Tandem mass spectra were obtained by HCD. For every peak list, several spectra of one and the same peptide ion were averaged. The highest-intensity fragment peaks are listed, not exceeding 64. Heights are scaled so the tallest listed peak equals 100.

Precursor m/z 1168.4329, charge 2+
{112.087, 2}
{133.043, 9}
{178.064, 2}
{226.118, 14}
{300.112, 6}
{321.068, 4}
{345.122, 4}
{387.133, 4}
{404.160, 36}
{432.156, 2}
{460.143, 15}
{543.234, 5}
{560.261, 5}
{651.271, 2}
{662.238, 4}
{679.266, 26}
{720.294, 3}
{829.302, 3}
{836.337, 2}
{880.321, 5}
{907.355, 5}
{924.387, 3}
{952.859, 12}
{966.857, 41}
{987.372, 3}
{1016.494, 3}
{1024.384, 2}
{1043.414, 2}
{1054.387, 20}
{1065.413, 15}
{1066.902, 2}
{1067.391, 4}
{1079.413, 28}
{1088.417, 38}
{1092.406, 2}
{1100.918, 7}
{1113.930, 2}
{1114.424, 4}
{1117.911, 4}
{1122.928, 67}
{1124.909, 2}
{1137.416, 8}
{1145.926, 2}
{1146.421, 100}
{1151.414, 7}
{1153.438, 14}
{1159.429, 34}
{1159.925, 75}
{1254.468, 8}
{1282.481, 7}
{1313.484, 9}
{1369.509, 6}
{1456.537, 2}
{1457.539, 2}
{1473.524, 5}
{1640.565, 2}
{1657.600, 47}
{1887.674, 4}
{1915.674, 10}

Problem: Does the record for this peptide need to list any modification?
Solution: Yes. Modification entry: carbamidomethylation on C3, carbamidomethylation on C4, carbamidomethylation on C8, carbamidomethylation on C9, carbamidomethylation on C13, carbamidomethylation on C14 and carbamidomethylation on C18.

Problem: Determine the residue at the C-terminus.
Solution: C, that is, cysteine.

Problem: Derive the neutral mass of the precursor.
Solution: By the relation M = (m/z − 1.00728) × 2, M is 2334.851 Da.

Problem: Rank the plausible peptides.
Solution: TTC(cam)C(cam)RPSC(cam)C(cam)VSSC(cam)C(cam)RPQC(cam) - very high

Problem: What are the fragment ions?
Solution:
  404.160 y3
  560.261 y4
  720.294 y5
  880.321 y6
  1054.387 y8
  1313.484 y10
  1473.524 y11
  1657.600 y13
  829.302 y13^2
  907.355 y14^2
  987.372 y15^2
  1067.391 y16^2
  1117.911 y17^2
  679.266 b5
  1282.481 b10
  1369.509 b11
  1456.537 b12
  966.857 b15^2
  1079.413 b17^2
  387.133 y3-17
  543.234 y4-17
  1640.565 y13-17
  345.122 b3-18
  662.238 b5-17
  1915.674 b15-17
  651.271 a5
  1159.429 precursor-18^2
  1159.925 precursor-17^2
  226.118 internal-PQ
  321.068 internal-C(cam)C(cam)
  112.087 immonium R-17
  133.043 immonium C(cam)
  1457.539 b12 13C

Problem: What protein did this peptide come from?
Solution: Keratin-associated protein 4-2 (KRTAP4-2, Q9BYR5), residues 33 to 50; number of other genes with the same peptide: 4.

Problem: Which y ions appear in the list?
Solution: y3, y4, y5, y6, y8, y10, y11, y13, y14, y15, y16 and y17.

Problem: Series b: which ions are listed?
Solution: b5, b10, b11, b12, b15 and b17.

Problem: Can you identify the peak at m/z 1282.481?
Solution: The ion b10 gives the peak at m/z 1282.481; it corresponds to the first 10 residues (TTCCRPSCCV), charge 1+.